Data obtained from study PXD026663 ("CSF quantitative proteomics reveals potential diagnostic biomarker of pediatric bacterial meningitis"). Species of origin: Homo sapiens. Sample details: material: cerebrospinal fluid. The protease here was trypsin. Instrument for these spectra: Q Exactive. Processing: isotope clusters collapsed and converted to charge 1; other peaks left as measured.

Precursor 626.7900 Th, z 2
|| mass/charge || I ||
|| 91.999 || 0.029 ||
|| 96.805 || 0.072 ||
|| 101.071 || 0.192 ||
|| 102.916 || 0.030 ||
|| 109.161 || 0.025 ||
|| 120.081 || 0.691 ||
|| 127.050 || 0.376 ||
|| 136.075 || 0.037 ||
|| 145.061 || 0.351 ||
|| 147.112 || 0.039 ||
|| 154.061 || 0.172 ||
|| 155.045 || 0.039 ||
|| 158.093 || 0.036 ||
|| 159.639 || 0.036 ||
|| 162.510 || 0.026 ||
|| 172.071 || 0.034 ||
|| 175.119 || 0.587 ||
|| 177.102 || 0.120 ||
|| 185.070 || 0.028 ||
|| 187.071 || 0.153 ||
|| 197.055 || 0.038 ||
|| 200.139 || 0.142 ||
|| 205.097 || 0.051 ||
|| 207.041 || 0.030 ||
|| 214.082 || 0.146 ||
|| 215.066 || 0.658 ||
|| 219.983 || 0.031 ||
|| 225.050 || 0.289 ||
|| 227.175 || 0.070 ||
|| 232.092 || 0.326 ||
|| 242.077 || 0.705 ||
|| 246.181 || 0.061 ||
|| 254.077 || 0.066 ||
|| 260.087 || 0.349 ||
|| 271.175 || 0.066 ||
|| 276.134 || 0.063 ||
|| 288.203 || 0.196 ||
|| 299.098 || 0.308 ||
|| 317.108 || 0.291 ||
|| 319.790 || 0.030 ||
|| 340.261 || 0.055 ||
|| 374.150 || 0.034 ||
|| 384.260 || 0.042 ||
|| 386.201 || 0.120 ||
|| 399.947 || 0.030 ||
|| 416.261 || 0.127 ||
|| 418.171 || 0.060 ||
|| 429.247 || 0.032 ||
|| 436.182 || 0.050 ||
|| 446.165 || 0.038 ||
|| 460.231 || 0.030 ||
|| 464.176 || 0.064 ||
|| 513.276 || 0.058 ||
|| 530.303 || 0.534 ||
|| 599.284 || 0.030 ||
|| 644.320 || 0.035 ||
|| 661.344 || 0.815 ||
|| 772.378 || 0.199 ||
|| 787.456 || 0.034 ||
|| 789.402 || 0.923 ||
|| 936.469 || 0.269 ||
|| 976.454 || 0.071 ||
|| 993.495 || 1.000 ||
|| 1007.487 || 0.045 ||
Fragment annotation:
175.119,y1+
288.203,y2+
416.261,y3+
530.303,y4+
661.344,y5+
789.402,y6+
936.469,y7+
993.495,y8+
260.087,b2+
317.108,b3+
464.176,b4+
158.093,y1-NH3+
271.175,y2-NH3+
513.276,y4-NH3+
644.320,y5-NH3+
772.378,y6-NH3+
242.077,b2-H2O+
299.098,b3-H2O+
446.165,b4-H2O+
145.061,a1+
232.092,a2+
436.182,a4+
177.102,internal GF-CO
205.097,internal GF
276.134,internal FQ
374.150,internal QMN
101.071,immonium Q
120.081,immonium F
ID: (+57.02)-DSGFQMNQLR
Confidence: weak
Next best: D(+57.02)SGFQMNQLR, very weak
Measured neutral mass: 1251.565 Da